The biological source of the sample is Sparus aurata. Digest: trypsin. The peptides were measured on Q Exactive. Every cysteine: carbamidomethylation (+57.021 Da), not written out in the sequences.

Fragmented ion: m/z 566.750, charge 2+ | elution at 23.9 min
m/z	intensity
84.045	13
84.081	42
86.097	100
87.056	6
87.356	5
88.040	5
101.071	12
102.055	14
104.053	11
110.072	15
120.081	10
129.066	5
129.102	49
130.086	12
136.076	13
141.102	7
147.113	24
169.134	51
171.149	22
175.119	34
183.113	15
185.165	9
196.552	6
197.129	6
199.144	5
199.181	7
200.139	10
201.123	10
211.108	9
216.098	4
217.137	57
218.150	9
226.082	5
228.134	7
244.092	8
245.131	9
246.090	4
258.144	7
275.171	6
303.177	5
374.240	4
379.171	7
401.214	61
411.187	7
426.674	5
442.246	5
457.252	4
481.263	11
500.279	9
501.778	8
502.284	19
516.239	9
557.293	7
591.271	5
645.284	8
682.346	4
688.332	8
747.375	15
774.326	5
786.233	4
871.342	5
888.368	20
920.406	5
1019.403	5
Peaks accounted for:
175.119,y1 +R
401.214,y3 +PE
516.239,y4 +D
645.284,y5 +E
774.326,y6 +E
888.368,y7 +N
1019.403,y8 +M
245.131,b2 +IM
871.342,y7-NH3
217.137,a2
84.045,E-H2O immonium
86.097,L/I immonium
87.056,N immonium
88.040,D immonium
102.055,E immonium
104.053,M immonium
Likeliest peptide: IMNEEDPER
Estimated confidence: very strong, 99%
Modifications: none; Backbone bonds with an ion: 7 of 8; Protein: PAT complex subunit CCDC47 (CCDC47, A0A671YGT6); Position in protein: 455-463; Measured neutral mass: 1131.485 Da; Order not fixed by the main ion series: P7-E8